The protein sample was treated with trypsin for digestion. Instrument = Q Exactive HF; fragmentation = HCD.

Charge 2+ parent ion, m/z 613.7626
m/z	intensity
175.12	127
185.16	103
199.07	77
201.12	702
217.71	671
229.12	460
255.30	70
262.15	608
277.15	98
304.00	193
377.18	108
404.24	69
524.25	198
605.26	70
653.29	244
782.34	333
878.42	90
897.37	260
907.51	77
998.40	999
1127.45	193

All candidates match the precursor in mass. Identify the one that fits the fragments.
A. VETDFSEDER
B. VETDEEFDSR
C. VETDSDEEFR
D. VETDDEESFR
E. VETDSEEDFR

Answer: B, VETDEEFDSR. Ion matches (b and y): 6 for A, 10 for B, 6 for C, 6 for D and 6 for E.

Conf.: near certain, 99%
Peak assignments:
y1 175.12
a2 201.12
b2 229.12
y2 262.15
y3 377.18
y4 524.25
y5 653.29
y6 782.34
y7 897.37
y8 998.40
y9 1127.45